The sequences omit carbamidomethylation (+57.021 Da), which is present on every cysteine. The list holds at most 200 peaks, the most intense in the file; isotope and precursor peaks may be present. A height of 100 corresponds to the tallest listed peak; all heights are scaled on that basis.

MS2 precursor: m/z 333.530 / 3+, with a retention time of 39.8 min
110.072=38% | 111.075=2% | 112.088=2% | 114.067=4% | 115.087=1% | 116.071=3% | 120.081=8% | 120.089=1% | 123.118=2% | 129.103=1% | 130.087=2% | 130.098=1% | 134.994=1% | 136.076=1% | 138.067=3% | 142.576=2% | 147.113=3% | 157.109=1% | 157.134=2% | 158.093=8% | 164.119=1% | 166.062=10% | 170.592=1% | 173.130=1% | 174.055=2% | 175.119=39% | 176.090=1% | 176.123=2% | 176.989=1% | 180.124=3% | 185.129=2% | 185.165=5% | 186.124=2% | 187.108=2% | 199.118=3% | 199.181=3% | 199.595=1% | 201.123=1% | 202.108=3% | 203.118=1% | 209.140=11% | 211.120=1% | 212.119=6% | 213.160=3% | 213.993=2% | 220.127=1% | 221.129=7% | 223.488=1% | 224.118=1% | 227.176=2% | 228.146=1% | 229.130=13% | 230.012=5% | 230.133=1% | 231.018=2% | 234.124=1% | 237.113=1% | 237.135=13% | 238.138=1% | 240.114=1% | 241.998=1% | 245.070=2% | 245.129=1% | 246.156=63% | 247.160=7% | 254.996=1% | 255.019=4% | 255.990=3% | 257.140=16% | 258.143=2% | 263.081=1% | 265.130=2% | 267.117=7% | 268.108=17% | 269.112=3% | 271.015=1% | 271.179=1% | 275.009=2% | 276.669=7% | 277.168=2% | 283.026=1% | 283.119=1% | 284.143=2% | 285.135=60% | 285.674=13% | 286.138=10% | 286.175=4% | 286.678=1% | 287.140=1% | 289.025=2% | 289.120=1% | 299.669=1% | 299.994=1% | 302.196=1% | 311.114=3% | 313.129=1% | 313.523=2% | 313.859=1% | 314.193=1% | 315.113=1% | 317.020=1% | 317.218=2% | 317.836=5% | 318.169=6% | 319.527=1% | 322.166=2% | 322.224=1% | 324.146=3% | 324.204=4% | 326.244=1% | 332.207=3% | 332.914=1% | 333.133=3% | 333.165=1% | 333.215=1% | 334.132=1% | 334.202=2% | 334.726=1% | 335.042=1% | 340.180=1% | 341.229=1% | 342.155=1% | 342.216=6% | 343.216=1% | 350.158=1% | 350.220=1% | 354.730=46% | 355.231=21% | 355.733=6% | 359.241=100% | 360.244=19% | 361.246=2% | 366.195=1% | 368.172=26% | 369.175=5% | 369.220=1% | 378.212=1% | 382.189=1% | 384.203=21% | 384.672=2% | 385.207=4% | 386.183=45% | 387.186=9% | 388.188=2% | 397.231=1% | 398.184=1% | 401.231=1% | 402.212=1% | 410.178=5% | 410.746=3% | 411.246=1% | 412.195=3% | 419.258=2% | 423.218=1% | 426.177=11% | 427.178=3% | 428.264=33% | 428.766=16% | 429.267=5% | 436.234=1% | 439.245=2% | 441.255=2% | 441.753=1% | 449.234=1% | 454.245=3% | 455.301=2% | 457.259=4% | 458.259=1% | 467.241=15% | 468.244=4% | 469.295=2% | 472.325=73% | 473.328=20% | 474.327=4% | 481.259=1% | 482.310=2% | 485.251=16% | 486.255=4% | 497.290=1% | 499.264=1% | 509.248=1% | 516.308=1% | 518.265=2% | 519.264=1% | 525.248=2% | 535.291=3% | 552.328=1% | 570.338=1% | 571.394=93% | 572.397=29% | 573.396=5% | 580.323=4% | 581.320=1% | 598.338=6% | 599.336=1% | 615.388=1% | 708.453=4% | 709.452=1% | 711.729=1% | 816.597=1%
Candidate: (ac)-TFHVLLAR
Probability: 90%
Modifications: acetylation on the N-terminus | Molecular formula: C47H75N13O11 | Bonds covered: 7 of 7 | Protein: Ciliary neurotrophic factor (CNTF, P26441) | Residues: 82-89 | Taxon: Homo sapiens | Measured neutral mass: 997.568 Da
Peaks accounted for:
- 110.072: H immonium
- 111.075: H immonium isotope
- 112.088: R-NH3 immonium
- 116.071: a1
- 120.081: F immonium
- 157.109: y1-H2O
- 157.134: internal LA-CO
- 158.093: y1-NH3
- 175.119: y1
- 176.123: y1 isotope
- 180.124: y3++
- 185.129: internal LA
- 185.165: internal VL-CO
- 199.181: internal LL-CO
- 209.140: internal HV-CO
- 213.160: internal VL
- 227.176: internal LL
- 228.146: y2-H2O
- 229.130: y2-NH3
- 230.133: y2-NH3 isotope
- 237.135: internal HV
- 238.138: internal HV isotope
- 246.156: y2
- 247.160: y2 isotope
- 257.140: internal FH-CO
- 258.143: internal FH-CO isotope
- 285.135: internal FH
- 286.138: internal FH isotope
- 287.140: internal FH 2nd isotope
- 326.244: internal VLL
- 341.229: y3-H2O
- 342.216: y3-NH3
- 343.216: y3-NH3 isotope
- 350.220: internal HVL
- 354.730: y6++
- 355.231: y6++ isotope
- 355.733: y6++ 2nd isotope
- 359.241: y3
- 360.244: y3 isotope
- 361.246: y3 2nd isotope
- 384.203: internal FHV
- 385.207: internal FHV isotope
- 410.178: b3-H2O
- 428.264: y7++
- 428.766: y7++ isotope
- 429.267: y7++ 2nd isotope
- 455.301: y4-NH3
- 472.325: y4
- 473.328: y4 isotope
- 474.327: y4 2nd isotope
- 497.290: internal FHVL
- 509.248: b4-H2O
- 571.394: y5
- 572.397: y5 isotope
- 573.396: y5 2nd isotope
- 708.453: y6
- 709.452: y6 isotope

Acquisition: The biological source of the sample is Homo sapiens. Digestion was done with trypsin. The technique used to fragment the peptides was HCD.